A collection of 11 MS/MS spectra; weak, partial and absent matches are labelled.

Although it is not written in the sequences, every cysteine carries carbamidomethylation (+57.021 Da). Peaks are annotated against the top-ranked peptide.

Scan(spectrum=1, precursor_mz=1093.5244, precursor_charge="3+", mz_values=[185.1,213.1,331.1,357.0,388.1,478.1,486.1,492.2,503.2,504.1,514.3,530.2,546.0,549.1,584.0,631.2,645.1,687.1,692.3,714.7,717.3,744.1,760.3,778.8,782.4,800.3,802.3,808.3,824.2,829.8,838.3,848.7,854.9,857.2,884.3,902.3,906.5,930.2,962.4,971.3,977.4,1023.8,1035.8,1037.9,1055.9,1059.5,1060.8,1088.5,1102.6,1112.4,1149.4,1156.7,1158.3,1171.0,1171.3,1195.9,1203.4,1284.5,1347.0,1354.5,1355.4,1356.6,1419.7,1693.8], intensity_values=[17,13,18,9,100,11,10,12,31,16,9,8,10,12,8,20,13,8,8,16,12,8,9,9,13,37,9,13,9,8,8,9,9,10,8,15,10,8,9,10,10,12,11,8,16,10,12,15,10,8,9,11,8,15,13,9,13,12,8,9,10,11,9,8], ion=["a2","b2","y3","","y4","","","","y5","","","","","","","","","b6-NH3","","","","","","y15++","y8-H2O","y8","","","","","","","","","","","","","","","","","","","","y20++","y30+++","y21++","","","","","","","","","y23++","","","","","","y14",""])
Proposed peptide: VIDDNFGLTEGLM[Oxidation]TTVHAM[Oxidation]TATQPTVDGPSK, probability 90%
Share of listed intensity explained: 37%
Bonds covered: 11 of 30

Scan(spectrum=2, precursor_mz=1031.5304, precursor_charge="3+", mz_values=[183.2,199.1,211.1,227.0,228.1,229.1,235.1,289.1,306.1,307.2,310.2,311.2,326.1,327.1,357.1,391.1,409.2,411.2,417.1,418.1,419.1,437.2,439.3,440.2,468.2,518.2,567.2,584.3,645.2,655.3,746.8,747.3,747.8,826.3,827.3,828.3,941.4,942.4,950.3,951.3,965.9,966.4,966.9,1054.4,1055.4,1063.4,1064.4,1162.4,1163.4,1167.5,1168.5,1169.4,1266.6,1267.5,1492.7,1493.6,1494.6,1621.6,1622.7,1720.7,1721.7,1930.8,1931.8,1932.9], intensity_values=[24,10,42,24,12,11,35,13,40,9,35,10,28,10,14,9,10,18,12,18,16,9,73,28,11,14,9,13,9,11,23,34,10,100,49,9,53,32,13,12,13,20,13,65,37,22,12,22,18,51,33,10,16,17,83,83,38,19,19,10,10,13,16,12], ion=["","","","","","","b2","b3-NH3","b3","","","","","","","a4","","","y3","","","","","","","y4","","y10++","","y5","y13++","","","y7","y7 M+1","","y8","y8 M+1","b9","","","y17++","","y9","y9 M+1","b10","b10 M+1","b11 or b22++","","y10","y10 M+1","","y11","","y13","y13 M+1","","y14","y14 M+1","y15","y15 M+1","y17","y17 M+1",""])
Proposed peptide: YAALCQEGGLVPIVEPEVLIDGNHTLER, probability 99%
Share of listed intensity explained: 61%
Bonds covered: 16 of 27

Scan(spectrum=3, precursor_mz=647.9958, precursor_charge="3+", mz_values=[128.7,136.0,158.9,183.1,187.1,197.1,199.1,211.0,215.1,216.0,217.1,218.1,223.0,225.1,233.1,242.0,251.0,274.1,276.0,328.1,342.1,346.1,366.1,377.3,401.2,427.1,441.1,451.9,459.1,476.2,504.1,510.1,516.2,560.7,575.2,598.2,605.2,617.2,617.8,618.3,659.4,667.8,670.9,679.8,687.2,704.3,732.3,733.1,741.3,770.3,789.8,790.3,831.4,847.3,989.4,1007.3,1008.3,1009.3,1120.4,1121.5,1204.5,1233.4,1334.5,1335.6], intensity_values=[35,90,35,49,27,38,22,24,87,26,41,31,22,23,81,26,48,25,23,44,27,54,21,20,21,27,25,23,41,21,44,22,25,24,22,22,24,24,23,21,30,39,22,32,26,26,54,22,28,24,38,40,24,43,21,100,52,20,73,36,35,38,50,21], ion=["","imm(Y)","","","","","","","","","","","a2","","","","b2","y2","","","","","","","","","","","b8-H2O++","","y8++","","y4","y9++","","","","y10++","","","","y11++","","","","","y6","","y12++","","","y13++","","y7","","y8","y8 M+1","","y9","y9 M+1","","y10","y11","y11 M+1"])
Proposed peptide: YSLPFTLLCDTDNKVR, probability 99%
Share of listed intensity explained: 41%
Bonds covered: 11 of 15

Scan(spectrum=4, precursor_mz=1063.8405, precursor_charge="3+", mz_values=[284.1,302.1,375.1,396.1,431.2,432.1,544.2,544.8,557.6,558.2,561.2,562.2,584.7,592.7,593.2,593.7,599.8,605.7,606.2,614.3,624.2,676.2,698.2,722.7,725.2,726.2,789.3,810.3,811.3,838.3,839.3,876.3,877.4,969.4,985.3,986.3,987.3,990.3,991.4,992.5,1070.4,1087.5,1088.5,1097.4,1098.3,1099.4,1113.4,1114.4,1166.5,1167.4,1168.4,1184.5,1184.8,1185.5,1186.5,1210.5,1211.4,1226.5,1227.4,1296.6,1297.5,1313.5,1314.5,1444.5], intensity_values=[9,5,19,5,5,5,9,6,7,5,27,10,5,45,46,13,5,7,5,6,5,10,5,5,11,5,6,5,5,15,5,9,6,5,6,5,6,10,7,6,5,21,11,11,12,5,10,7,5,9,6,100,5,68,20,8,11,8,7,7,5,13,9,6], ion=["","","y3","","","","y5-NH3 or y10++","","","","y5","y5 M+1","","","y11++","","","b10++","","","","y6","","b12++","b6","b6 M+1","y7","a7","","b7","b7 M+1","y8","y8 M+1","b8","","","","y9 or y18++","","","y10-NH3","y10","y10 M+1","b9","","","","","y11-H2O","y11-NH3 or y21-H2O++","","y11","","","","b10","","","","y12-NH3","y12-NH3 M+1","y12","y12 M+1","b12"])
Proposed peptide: DMVQNHLMQLFSLTAM[Oxidation]EPPNSLDADSIR, probability 75%; DMVQNHLM[Oxidation]QLFSLTAMEPPNSLDADSIR, probability 20%
The fragments leave the site open.

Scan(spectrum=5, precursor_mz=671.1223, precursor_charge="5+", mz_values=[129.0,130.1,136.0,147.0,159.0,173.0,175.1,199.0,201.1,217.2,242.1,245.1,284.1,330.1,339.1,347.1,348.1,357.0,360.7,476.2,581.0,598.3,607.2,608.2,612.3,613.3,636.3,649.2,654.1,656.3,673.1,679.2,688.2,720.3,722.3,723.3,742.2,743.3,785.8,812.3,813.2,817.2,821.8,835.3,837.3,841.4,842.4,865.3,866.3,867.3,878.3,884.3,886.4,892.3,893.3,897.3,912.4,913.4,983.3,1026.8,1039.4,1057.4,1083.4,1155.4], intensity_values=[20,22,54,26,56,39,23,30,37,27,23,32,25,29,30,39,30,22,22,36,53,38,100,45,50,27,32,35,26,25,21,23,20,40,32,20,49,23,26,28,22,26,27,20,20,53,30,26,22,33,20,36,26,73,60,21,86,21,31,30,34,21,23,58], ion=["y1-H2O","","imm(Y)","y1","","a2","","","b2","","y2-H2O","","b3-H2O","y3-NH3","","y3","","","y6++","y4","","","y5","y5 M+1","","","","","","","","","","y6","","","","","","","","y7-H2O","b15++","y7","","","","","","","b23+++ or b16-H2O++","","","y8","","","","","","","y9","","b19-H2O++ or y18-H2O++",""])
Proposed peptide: LSTAIARPETQVHTHMCYSEFGDIMESIK, probability 90%
Share of listed intensity explained: 35%
Bonds covered: 10 of 28

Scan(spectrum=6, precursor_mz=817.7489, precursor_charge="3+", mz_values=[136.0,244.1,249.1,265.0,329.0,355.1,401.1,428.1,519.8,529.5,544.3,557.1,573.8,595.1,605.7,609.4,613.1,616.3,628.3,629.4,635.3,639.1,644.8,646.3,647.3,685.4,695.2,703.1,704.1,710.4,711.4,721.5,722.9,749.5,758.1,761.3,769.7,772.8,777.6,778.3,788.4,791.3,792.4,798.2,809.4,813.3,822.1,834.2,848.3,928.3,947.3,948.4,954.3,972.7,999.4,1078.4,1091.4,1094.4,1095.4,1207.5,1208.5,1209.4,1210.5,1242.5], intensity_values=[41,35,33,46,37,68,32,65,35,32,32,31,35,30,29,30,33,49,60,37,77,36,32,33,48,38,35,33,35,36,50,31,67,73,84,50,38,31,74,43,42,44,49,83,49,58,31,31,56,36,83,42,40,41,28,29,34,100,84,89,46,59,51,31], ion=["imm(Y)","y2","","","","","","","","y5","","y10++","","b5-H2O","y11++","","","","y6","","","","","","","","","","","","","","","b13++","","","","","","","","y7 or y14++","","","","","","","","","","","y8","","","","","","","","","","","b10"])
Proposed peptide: KNEKIEEELEPGTYYVGVEPK, probability 90%
Share of listed intensity explained: 15%
Bonds covered: 6 of 20

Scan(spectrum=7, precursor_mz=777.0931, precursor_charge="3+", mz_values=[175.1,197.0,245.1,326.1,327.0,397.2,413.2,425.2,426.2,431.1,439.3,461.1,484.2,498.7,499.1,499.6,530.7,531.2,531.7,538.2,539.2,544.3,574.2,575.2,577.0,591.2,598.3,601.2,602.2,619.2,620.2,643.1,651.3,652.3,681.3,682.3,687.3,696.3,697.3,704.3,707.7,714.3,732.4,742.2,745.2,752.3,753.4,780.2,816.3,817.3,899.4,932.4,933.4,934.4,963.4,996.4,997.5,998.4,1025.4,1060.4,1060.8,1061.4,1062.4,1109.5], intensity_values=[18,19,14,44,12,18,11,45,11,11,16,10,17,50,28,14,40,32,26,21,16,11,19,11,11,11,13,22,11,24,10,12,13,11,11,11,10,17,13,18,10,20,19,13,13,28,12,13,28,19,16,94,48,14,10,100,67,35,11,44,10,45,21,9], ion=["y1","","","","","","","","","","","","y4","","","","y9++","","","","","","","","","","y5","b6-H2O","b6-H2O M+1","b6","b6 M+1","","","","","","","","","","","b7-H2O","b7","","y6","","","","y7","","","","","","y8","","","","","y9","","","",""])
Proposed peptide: LGSTFLLPVEVIPM[Oxidation]AM[Oxidation]NPVIR, probability 90%
Share of listed intensity explained: 20%
Bonds covered: 9 of 20

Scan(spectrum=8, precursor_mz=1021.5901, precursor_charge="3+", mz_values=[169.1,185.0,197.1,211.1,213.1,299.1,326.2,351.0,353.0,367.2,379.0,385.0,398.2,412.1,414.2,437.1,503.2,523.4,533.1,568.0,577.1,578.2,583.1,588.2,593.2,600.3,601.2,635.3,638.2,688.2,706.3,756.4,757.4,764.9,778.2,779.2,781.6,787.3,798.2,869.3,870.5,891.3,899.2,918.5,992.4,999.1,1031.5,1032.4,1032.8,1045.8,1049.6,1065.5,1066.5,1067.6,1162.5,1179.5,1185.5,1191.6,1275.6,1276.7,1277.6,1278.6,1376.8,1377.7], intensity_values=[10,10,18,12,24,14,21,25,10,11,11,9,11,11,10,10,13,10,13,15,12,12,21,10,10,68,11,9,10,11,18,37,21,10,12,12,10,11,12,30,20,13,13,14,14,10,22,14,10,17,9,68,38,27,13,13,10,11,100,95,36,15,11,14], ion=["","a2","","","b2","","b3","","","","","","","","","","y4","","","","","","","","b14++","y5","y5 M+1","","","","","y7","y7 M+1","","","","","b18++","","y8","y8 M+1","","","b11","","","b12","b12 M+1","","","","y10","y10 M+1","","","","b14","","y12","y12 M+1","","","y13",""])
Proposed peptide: VIIAGAGGAAHLPGMVASLTPLPVIGVPVQTR, probability 90%
Share of listed intensity explained: 53%
Bonds covered: 13 of 31

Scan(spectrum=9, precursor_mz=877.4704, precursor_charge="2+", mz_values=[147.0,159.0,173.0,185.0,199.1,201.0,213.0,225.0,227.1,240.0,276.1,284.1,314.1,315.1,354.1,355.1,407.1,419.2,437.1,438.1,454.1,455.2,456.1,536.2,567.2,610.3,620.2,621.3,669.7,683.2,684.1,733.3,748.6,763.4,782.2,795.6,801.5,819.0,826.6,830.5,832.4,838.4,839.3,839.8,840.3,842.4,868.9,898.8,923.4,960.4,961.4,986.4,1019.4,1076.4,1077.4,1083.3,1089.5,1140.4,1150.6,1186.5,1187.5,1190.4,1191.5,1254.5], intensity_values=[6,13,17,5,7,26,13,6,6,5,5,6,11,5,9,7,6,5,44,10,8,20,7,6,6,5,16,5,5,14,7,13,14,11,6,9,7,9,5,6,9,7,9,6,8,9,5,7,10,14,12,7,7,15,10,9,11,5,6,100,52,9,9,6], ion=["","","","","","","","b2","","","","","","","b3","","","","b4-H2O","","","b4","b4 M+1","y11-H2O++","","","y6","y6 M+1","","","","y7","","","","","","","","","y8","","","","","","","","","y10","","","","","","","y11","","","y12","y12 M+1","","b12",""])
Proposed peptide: [Gln->pyro-Glu]-QLETLPEGAVIGTSSLR, probability 99%
Share of listed intensity explained: 44%
Bonds covered: 10 of 16

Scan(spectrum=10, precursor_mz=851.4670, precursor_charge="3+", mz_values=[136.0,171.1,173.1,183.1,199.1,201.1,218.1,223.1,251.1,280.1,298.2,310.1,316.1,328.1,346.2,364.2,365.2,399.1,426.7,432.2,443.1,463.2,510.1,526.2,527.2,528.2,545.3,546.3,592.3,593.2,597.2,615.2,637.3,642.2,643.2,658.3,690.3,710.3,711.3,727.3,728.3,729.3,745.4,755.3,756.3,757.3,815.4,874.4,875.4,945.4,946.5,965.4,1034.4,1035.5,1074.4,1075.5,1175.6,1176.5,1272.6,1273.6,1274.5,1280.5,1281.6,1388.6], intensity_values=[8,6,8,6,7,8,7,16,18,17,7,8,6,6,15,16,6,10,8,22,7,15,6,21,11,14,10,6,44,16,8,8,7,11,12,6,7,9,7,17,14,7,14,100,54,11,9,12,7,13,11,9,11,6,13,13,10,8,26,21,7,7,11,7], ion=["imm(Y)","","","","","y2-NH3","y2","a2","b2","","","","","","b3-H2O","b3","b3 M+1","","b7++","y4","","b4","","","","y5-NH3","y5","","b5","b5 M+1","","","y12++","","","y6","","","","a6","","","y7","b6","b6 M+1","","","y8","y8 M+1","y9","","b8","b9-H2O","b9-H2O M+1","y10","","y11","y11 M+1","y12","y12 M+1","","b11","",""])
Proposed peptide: HIIVEYPLSLDPTEAESLITLAK, probability 99%
Share of listed intensity explained: 67%
Bonds covered: 17 of 22

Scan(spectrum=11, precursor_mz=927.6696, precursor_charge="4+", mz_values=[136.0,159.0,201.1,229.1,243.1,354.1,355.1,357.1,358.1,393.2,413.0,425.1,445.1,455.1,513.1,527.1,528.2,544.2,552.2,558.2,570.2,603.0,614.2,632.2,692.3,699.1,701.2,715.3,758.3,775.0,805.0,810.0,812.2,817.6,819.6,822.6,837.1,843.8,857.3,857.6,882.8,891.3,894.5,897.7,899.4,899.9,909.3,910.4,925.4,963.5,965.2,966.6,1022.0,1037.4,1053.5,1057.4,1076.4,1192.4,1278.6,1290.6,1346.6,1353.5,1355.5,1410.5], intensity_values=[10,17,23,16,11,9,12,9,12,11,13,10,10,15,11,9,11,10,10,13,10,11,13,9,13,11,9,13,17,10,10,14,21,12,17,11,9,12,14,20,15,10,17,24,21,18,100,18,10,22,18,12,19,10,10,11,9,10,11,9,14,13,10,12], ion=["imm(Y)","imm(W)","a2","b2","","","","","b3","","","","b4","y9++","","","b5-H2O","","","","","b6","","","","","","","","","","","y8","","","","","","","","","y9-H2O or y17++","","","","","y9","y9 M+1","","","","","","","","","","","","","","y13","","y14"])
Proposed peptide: DLESTGLGFM[Oxidation]GMGVSGGEEGALWGPSLM[Oxidation]PGGTEASYK, probability 40%; DLESTGLGFMGM[Oxidation]GVSGGEEGALWGPSLM[Oxidation]PGGTEASYK, probability 35%; DLESTGLGFM[Oxidation]GM[Oxidation]GVSGGEEGALWGPSLMPGGTEASYK, probability 15%
The fragments leave the site open.

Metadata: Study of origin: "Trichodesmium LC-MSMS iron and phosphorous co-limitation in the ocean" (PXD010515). Sample origin: Trichodesmium erythraeum IMS101. Experimental condition: strain: IMS101. Peptides were produced with trypsin as the protease. Spectrometer: Orbitrap Fusion. MS2 resolution: low (0.5 m/z tolerance).